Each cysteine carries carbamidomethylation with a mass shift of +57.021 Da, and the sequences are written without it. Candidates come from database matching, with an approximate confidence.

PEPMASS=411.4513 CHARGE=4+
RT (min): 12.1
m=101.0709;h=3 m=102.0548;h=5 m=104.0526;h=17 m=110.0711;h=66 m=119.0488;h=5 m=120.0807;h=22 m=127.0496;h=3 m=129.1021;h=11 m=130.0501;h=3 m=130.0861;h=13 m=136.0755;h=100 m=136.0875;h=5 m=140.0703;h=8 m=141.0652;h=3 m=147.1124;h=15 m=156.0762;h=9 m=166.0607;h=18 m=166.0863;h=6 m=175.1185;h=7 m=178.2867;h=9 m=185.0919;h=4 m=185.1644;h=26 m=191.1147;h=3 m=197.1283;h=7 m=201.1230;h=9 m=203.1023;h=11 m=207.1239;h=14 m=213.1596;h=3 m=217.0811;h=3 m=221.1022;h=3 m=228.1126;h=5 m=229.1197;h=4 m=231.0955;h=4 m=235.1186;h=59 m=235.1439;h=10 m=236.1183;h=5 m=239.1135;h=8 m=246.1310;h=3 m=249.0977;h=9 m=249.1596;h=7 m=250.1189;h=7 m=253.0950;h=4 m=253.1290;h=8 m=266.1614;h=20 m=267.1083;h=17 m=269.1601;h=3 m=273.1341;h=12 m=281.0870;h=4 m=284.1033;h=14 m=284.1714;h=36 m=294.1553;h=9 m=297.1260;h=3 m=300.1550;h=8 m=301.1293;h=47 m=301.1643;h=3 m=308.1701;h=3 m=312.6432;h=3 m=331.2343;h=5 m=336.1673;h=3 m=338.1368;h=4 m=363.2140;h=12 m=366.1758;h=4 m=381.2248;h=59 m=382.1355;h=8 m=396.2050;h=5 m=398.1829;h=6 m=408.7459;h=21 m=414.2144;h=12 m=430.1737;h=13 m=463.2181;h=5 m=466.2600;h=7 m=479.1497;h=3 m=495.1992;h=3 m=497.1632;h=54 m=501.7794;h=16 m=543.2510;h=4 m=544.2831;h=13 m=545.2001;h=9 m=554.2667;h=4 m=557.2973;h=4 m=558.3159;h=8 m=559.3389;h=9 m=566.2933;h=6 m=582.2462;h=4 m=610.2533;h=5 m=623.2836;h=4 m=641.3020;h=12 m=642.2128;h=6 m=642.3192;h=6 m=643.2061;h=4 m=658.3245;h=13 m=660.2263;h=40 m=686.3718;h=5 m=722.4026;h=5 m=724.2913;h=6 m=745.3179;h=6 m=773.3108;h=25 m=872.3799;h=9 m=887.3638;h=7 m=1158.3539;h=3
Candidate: VIYHEDDINYPHK, firm, 99%
Modified residues: none | Elemental formula: C75H107N19O23 | Calculated mass: 1641.7787 Da | Matched intensity: 45% | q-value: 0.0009 | Observed mass: 1641.776 Da
Ions assigned:
- 147.1124: y1
- 284.1714: y2
- 381.2248: y3
- 191.1147: y3++
- 544.2831: y4
- 658.3245: y5
- 213.1596: b2
- 642.3192: b5
- 872.3799: b7
- 129.1021: y1-H2O
- 130.0861: y1-NH3
- 266.1614: y2-H2O
- 363.2140: y3-H2O
- 641.3020: y5-NH3
- 623.2836: b10-NH3++
- 185.1644: a2
- 382.1355: int HED
- 398.1829: int YPH
- 414.2144: int IYH
- 430.1737: int YHE
- 497.1632: int HEDD
- 543.2510: int IYHE
- 545.2001: int YHED
- 102.0548: imm. E
- 110.0711: imm. H
- 136.0755: imm. Y

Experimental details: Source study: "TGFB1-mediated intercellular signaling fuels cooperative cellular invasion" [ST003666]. Biological source: Homo sapiens. Conditions of this sample: material: conditioned medium; strain: follower subpopulation. For digestion, trypsin was used. Spectra were recorded on Thermo Orbitrap Fusion Lumos Tribrid using HCD fragmentation.